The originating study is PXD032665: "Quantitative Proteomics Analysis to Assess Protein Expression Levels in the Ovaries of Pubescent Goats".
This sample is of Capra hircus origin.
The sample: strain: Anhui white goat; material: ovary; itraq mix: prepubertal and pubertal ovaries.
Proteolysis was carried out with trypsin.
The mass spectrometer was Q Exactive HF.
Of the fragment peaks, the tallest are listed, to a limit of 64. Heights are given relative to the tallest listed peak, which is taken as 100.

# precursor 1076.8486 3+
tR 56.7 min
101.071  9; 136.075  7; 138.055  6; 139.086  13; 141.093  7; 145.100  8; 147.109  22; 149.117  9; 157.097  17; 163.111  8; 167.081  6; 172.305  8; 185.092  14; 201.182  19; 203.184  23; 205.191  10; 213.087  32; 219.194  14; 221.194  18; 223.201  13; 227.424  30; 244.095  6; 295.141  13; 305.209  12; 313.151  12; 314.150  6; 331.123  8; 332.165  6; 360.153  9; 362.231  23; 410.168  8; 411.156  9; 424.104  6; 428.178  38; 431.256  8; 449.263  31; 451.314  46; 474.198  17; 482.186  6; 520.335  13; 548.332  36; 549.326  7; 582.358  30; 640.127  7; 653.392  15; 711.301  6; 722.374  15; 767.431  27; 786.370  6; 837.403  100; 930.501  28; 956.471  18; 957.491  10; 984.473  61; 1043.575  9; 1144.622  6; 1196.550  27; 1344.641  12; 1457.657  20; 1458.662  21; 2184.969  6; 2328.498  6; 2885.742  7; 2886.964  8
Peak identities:
Q immonium	101.071
Y immonium	136.075
internal PS-CO	157.097
internal PS-H2O	167.081
internal PS	185.092
internal PD	213.087
cleaved tag	305.209
internal PSQ	313.151
internal SQD	331.123
internal DFP	360.153
b1	362.231
b2-H2O	431.256
b2	449.263
y1	451.314
internal PDFN	474.198
a3	520.335
b3	548.332
y2	582.358
y3	653.392
b4	722.374
y4	767.431
b5	837.403
y5	930.501
a6	956.471
b6	984.473
y6	1043.575
y7	1144.622
b8	1196.550
b10	1457.657
b10 isotope	1458.662
Assignment: (+304.21)-GSVC(+71.04)DFPDFNPSQDAETLYNAMK(+304.21)
Reliability: 90%
Modified residues: an iTRAQ 8-plex tag on the N-terminus, propionamide on C4 and an iTRAQ 8-plex tag on K23; Molecular formula: C127[13C]14H214N34[15N]2O46S2; Theoretical neutral mass: 3227.5365 Da; Cleavages seen: 15 of 22; Order not shown by the fragments: P7-D8, F9-N10, P11-E16